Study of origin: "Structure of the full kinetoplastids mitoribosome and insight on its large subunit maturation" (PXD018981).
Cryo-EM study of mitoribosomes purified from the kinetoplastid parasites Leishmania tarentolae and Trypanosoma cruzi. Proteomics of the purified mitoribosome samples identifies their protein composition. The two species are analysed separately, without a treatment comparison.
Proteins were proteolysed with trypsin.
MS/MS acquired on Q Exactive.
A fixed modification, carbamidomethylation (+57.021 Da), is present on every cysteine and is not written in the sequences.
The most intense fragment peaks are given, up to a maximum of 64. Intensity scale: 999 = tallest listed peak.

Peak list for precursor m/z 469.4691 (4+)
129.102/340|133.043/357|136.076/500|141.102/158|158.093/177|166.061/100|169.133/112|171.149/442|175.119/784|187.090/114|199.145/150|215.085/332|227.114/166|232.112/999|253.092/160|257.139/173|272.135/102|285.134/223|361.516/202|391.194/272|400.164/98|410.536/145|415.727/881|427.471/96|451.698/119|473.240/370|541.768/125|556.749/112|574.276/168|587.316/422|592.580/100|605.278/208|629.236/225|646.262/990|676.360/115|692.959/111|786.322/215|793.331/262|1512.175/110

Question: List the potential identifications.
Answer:
* CVDRDFHDSRPVSER (firm)

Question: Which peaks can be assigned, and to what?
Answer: 133.043 a1, 158.093 y1-NH3, 175.119 y1, 232.112 a2, 253.092 internal HD, 257.139 internal FH-CO, 272.135 internal DR, 285.134 internal FH, 361.516 y9³⁺, 391.194 y3, 400.164 internal DFH, 410.536 y10³⁺, 415.727 y7²⁺, 473.240 y8²⁺, 541.768 y9²⁺, 587.316 y5, 629.236 b5-NH3, 646.262 b5, 793.331 b6

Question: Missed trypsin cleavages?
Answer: 1 found, after R4.

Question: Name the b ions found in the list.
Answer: b5 and b6.